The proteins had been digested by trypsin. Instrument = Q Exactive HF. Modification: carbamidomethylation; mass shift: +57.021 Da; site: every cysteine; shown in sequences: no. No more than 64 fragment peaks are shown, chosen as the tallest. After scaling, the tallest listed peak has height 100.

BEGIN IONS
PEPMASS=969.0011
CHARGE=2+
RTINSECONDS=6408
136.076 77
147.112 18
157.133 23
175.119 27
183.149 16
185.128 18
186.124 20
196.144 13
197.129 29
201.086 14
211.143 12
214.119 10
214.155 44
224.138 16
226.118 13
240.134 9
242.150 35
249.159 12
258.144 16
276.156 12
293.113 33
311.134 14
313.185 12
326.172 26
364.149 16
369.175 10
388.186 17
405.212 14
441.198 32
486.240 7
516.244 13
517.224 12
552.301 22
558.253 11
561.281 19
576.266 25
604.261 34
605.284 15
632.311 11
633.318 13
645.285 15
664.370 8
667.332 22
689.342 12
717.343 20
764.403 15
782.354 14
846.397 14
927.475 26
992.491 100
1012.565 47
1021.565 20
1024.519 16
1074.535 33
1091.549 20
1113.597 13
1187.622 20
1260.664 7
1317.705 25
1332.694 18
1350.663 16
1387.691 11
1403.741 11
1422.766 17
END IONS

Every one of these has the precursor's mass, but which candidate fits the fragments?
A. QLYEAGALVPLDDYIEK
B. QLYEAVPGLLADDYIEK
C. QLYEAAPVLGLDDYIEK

A, peptide QLYEAGALVPLDDYIEK. Matching the b and y ions to the spectrum gives 12 for A, 10 for B and 10 for C.

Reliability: 99%
What each peak is: 136.08 (imm. Y) | 147.11 (y1) | 157.13 (internal AL-CO) | 183.15 (internal PL-CO) | 185.13 (internal AL) | 197.13 (internal VP) | 201.09 (internal EA) | 211.14 (internal PL) | 214.16 (a2) | 224.14 (b2-H2O) | 242.15 (b2) | 258.14 (y2-H2O) | 276.16 (y2) | 293.11 (internal YE) | 313.19 (internal AGAL) | 326.17 (internal PLD) | 364.15 (internal YEA) | 388.19 (b3-NH3) | 405.21 (b3) | 441.20 (internal PLDD) | 516.24 (b4-H2O) | 517.22 (b4-NH3) | 552.30 (y4) | 604.26 (internal PLDDY) | 605.28 (b5) | 645.29 (b6-NH3) | 667.33 (y5) | 717.34 (internal PLDDYI) | 782.35 (y6) | 992.49 (y8) | 1074.54 (y9-NH3) | 1091.55 (y9) | 1187.62 (y10-NH3) | 1332.69 (y12) | 1403.74 (y13)